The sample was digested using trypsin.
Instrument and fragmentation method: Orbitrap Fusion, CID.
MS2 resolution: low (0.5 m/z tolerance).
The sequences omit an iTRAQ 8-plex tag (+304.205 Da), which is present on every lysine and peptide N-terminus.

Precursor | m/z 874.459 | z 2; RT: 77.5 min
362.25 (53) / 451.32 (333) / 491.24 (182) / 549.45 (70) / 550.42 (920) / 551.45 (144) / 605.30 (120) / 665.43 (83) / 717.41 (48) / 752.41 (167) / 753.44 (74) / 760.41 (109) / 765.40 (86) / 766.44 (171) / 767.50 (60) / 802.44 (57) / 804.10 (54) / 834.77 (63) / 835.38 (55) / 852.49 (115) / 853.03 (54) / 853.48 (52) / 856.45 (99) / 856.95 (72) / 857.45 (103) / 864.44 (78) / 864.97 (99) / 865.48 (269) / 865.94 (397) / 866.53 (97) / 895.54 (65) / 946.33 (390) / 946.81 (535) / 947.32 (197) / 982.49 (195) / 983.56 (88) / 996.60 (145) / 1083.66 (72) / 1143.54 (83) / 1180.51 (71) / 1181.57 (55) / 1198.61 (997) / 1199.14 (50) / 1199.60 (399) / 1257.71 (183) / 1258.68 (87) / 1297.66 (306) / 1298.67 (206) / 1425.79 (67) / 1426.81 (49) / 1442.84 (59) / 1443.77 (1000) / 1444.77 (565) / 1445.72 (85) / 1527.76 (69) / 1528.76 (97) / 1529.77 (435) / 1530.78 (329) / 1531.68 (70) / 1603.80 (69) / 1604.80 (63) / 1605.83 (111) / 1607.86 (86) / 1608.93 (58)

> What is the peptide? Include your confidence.
GENFTETDVK
How sure: 99%

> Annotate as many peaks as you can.
451.32: y1
550.42: y2
665.43: y3
766.44: y4
895.54: y5
996.60: y6
1143.54: y7
1257.71: y8
362.25: b1
491.24: b2
605.30: b3
752.41: b4
853.48: b5
982.49: b6
1083.66: b7
1198.61: b8
1297.66: b9
835.38: b5-H2O
1180.51: b8-H2O
865.94: parent-H2O++
551.45: y2 13C
753.44: b4 13C
767.50: y4 13C
983.56: b6 13C
1258.68: y8 13C
1298.67: b9 13C

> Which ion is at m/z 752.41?
It is b4 at m/z 752.41: the first 4 residues (GENF), charge 1+.

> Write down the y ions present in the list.
y1, y2, y3, y4, y5, y6, y7 and y8.

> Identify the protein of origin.
Major prion protein (Prnp, P04925), residues 194 to 203; number of other genes with the same peptide: 1.

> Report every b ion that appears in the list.
b1, b2, b3, b4, b5, b6, b7, b8 and b9.